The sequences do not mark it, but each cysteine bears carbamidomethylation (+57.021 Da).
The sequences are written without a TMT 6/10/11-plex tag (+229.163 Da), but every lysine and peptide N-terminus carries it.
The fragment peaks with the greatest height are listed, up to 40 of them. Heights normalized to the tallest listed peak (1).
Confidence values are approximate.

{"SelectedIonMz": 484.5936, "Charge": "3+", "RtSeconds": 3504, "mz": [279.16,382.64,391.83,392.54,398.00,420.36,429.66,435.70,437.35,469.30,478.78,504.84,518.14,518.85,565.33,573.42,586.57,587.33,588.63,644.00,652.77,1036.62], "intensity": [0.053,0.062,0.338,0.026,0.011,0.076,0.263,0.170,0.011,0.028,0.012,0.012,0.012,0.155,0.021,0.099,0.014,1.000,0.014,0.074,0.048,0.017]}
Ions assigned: 279.16 is y_2 | 1036.62 is b_6 | 518.85 is b_6^2+ | 587.33 is b_7^2+ | 391.83 is b_7^3+ | 644.00 is b_8^2+ | 429.66 is b_8^3+
Ranking: {"RLENMYHLF": "99%"}
Elemental formula: C64[13C]4H103N16[15N]O16S | Monoisotopic mass: 1450.7594 Da | Matched intensity: 75% | Bond coverage: 3 of 8 | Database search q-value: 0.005 | Protein: Spectrin beta chain, erythrocytic (Sptb, P15508) | Residues: 1677-1685 | Measured neutral mass: 1450.759 Da | Peptide ends: one end was not made by the enzyme

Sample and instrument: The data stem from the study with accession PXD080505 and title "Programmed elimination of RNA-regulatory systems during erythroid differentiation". Species listed for the study: Homo sapiens and Mus musculus. Sorted reticulocytes lysed in urea, reduced/alkylated, chloroform-methanol precipitated, Trypsin/LysC digested, TMT labeled, pooled, basic pH reversed-phase fractionated (12 fractions), nanoLC on Accucore C18, Orbitrap Lumos/Ascend with FAIMS in SPS-MS3 mode. Sample details: material: sorted blood reticulocytes; method: TMT multiplexed, SPS-MS3 with FAIMS; fraction: BPRP fraction 12. Digestion of the proteins employed trypsin. Acquired with CID fragmentation. Fragments were measured at unit resolution, so match them within 0.5 m/z.